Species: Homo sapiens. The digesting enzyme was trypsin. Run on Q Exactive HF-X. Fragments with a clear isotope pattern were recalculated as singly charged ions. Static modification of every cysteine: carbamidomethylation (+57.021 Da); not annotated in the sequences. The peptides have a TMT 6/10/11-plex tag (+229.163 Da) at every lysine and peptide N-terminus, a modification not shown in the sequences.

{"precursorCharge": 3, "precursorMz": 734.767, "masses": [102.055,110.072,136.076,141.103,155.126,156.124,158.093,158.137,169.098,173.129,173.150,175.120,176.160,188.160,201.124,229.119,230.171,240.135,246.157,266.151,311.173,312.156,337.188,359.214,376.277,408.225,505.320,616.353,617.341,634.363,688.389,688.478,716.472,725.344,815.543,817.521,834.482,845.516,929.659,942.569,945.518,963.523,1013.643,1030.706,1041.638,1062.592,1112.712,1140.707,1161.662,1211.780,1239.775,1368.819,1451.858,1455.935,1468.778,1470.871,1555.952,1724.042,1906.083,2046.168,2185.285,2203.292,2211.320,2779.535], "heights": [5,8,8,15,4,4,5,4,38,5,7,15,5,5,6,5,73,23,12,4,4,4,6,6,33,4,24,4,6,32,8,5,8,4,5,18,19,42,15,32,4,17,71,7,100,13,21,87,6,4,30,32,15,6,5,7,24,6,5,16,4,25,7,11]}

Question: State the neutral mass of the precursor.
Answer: 2201.279 Da, found by subtracting 1.00728 from the m/z and multiplying the difference by 3.

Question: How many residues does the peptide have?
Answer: It has 13 residues.

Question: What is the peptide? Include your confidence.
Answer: EKEPVVVETVEEK
Estimated probability: 99%

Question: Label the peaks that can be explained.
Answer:
102.06,immonium E
173.13,int. TV-CO
201.12,int. TV
229.12,int. VE
230.17,whole tag
359.21,b1
376.28,y1
505.32,y2
616.35,y3-H2O
617.34,y3-NH3
634.36,y3
688.48,a2
716.47,b2
817.52,a3
834.48,y5
845.52,b3
942.57,b4
945.52,y6-H2O
963.52,y6
1013.64,a5
1041.64,b5
1062.59,y7
1112.71,a6
1140.71,b6
1161.66,y8
1211.78,a7
1239.78,b7
1368.82,b8
1451.86,b9-H2O

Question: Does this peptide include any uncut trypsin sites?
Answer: 1: after K2.

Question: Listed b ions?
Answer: b1, b2, b3, b4, b5, b6, b7 and b8.

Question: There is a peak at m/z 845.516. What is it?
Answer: The peak at m/z 845.516 belongs to b3, i.e. the first 3 residues (EKE), charge 1+.

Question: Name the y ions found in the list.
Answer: y1, y2, y3, y5, y6, y7 and y8.